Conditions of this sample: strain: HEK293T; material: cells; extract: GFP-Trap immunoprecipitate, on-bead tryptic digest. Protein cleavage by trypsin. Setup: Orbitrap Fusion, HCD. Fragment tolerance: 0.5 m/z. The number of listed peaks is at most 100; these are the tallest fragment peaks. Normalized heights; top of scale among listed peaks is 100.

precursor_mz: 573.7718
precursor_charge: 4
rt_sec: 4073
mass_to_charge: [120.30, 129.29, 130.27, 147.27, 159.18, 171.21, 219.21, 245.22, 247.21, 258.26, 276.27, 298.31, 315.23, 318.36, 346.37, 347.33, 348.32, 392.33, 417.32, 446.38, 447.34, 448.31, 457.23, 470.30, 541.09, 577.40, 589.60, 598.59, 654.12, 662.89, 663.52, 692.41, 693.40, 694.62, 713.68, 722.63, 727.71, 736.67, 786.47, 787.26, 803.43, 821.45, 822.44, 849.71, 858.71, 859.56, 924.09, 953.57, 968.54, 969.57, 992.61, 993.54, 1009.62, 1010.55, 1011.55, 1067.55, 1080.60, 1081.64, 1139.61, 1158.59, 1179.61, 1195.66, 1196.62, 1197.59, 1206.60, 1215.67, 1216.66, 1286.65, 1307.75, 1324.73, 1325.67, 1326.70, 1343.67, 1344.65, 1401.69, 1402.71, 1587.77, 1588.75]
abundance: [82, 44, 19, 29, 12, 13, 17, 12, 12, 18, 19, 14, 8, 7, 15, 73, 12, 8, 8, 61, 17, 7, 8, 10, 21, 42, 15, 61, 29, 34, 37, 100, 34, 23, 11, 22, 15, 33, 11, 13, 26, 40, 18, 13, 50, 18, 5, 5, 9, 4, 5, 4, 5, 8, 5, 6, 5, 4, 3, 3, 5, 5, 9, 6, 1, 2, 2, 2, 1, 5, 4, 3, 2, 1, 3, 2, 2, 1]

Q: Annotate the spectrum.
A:
  147.27 y1 +K
  276.27 y2 +E
  347.33 y3 +A
  446.38 y4 +V
  577.40 y5 +M
  692.41 y6 +D
  821.45 y7 +E
  968.54 y8 +F
  315.23 b2 +KW
  1009.62 b8
  541.09 b9^2 +A
  1195.66 b10 +D
  598.59 b10^2
  1324.73 b11 +E
  662.89 b11^2
  736.67 b12^2 +F
  858.71 b14^2 +ED
  924.09 b15^2 +M
  129.29 y1-18
  258.26 y2-18
  803.43 y7-18
  298.31 b2-17
  992.61 b8-17
  589.60 b10-18^2
  1307.75 b11-17
  727.71 b12-18^2
  849.71 b14-18^2
  654.12 b11-18^2 or y17-18^3
  120.30 imm. F
  159.18 imm. W
  447.34 y4 iso1
  693.40 y6 iso1
  822.44 y7 iso1
  969.57 y8 iso1
  1325.67 b11 iso1

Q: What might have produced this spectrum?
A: KWGFTKFNADEFEDMVAEK, near certain, 99%

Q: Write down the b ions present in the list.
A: b2, b8, b9, b10, b11, b12, b14 and b15.

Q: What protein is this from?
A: Large ribosomal subunit protein uL16 (RPL10, P27635), residues 170 to 188.